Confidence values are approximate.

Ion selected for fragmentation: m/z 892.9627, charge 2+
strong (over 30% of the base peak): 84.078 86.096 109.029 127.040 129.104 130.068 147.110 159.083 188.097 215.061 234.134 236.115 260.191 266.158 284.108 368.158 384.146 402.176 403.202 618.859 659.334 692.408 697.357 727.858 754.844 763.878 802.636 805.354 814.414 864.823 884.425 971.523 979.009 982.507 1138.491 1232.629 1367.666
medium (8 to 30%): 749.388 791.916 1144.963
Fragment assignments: y1 (147.110), b2-NH3 (284.108), y1-H2O (129.104), y9 (971.523), imm. L/I (86.096), y12^2+ (692.408), y11^2+ (618.859), parent-NH3^2+ (884.425), b3 (402.176), b13-NH3^2+ (754.844), b11 (1367.666), y2 (260.191), imm. K-NH3 (84.078), b6 (814.414), b12^2+ (727.858)
Matches:
  WNTFHKPDLVESAIK (prob. 0.99)
Modified residues: none
Calculated monoisotopic mass: 1783.9257 Da
Precursor mass error: -8.3 ppm
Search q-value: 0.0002
Organism: Apis mellifera
Residues whose order the peaks leave open: W1-T3, H5-K6, P7-E11

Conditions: Sample species: Apis mellifera. Recorded for this sample: material: sperm; time: adult male, 2-3 weeks after emergence; method: MudPIT, strong cation exchange then C18, Agilent QTOF. The proteins had been digested by trypsin.